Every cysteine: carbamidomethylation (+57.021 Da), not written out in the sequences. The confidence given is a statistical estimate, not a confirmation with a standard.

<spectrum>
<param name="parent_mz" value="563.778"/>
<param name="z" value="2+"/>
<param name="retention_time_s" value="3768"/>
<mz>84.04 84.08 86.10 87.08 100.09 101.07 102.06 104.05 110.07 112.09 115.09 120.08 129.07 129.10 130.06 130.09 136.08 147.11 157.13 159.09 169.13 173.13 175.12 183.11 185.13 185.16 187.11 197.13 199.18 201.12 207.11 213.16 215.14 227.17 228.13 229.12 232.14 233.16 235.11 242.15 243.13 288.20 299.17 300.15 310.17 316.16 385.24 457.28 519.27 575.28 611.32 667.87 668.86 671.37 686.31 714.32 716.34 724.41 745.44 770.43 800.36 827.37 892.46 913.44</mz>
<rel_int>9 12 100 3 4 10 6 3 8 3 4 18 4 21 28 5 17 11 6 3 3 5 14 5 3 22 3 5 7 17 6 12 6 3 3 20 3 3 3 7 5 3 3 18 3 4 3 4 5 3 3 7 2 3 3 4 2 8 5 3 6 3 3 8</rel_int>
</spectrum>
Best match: no confident match
Precursor neutral mass: 1125.541 Da

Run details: The analysed material came from Nasonia vitripennis. Proteins were proteolysed with trypsin. Instrument | Q Exactive HF.